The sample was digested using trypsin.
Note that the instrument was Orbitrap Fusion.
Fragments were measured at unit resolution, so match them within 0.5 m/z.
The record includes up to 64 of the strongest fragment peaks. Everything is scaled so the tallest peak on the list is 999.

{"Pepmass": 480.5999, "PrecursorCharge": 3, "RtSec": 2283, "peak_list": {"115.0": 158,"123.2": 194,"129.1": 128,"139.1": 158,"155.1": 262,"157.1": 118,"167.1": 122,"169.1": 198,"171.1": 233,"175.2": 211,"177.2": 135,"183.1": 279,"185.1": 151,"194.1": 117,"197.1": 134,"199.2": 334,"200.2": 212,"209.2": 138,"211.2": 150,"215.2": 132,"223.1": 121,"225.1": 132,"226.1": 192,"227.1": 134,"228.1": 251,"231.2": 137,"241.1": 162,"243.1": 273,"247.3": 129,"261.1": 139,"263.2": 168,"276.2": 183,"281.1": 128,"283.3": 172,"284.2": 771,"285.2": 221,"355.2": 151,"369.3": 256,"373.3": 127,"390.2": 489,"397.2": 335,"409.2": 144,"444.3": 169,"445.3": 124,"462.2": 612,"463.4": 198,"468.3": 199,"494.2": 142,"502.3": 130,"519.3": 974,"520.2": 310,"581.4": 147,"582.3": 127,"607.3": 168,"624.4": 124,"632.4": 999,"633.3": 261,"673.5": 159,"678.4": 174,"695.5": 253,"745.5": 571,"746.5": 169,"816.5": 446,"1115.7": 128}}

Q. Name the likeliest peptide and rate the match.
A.
- LNPGEIALLENTR: very high, 99%

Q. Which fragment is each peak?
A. {"175.2": "y(1)", "211.2": "b(2)-17", "228.1": "b(2)", "276.2": "y(2)", "373.3": "y(6)(2+) or y(3)-17", "390.2": "y(3)", "502.3": "y(4)-17", "519.3": "y(4)", "520.2": "y(4) isotope", "624.4": "b(6) or b(12)-18(2+)", "632.4": "y(5)", "695.5": "b(7)", "745.5": "y(6)", "746.5": "y(6) isotope", "816.5": "y(7)", "1115.7": "y(10)"}

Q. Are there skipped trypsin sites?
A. No, none.